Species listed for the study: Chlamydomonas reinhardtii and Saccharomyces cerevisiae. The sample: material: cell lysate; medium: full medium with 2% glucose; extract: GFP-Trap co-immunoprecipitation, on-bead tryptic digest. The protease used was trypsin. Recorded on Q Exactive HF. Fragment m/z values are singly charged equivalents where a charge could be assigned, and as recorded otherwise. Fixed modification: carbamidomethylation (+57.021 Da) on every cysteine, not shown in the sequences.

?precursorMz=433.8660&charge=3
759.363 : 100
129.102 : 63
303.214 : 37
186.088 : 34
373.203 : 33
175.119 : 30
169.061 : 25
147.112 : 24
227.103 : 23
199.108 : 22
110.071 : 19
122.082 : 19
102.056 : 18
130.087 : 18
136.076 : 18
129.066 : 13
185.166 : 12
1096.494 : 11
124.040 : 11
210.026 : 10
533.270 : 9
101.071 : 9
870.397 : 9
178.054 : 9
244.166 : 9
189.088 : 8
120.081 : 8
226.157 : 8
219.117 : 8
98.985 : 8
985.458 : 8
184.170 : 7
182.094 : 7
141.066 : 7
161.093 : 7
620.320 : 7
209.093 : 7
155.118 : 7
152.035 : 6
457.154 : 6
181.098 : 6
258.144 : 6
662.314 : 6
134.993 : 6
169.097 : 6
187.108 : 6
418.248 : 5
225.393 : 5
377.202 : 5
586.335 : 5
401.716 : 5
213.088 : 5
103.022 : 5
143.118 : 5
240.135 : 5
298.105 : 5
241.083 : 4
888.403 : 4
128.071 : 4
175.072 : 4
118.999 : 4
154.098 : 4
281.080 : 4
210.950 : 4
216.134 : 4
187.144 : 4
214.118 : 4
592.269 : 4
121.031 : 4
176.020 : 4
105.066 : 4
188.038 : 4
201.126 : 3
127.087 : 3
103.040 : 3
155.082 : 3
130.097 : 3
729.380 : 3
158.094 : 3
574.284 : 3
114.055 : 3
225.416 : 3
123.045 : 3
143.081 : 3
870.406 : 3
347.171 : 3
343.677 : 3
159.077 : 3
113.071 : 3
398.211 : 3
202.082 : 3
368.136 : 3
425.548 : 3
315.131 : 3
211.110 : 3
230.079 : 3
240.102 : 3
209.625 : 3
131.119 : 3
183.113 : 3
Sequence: GQEPEPEDDKR
Posterior probability: 99%
PTMs: none | Molecular formula: C52H82N16O23 | Precursor error: +1.8 ppm | Matched intensity: 35% | Protein: Putative ATP-dependent RNA helicase YLR419W (YLR419W, Q06698) | Protein's organism: Saccharomyces cerevisiae | Neutral mass: 1298.576 Da | Residues whose order the peaks leave open: G1-Q2
Peak assignments: y1 (175.119) | y2 (303.214) | y3 (418.248) | y3++ (209.625) | y4 (533.270) | y5 (662.314) | y6 (759.363) | y7 (888.403) | y8 (985.458) | b2 (186.088) | b3 (315.131) | y7-H2O (870.397) | y9-H2O (1096.494) | b2-NH3 (169.061) | b3-NH3 (298.105) | a2 (158.094) | int PEDD (457.154) | imm. Q (101.071) | imm. E (102.056)